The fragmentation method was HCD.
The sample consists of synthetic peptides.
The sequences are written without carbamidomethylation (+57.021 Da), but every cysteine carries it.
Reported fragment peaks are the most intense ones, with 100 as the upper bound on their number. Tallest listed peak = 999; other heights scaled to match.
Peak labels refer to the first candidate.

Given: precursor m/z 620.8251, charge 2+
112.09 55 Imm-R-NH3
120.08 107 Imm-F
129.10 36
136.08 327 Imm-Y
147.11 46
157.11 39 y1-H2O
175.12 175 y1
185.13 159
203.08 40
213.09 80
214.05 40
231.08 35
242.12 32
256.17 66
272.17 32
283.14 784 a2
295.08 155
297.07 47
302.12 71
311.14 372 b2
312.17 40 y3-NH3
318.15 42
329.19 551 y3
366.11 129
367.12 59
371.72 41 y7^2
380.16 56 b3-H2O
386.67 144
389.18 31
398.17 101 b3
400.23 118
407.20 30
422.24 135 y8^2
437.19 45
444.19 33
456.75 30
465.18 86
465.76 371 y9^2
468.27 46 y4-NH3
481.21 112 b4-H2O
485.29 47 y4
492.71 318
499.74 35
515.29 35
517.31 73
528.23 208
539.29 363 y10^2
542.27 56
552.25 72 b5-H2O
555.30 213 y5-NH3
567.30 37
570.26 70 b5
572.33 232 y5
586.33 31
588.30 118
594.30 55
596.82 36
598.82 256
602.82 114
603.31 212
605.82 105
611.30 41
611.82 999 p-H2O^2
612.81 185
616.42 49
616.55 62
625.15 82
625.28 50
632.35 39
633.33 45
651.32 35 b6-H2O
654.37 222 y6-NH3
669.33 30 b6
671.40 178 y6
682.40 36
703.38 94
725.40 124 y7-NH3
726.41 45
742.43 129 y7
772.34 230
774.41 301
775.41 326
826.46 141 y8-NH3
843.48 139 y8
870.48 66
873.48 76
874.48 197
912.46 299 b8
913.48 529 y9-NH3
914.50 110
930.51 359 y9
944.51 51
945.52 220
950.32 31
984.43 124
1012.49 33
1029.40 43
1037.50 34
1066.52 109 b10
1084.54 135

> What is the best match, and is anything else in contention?
YFSTAVSRPGR [99%]

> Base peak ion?
m/z 611.82 represents p-H2O^2, namely the whole peptide after loss of water.

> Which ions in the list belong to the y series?
y1, y3, y4, y5, y6, y7, y8, y9 and y10.

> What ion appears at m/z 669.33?
At m/z 669.33 the ion is b6, which denotes the first 6 residues (YFSTAV), charge 1+.

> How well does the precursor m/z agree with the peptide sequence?
Theory gives m/z 620.8253; the error is then -0.3 ppm.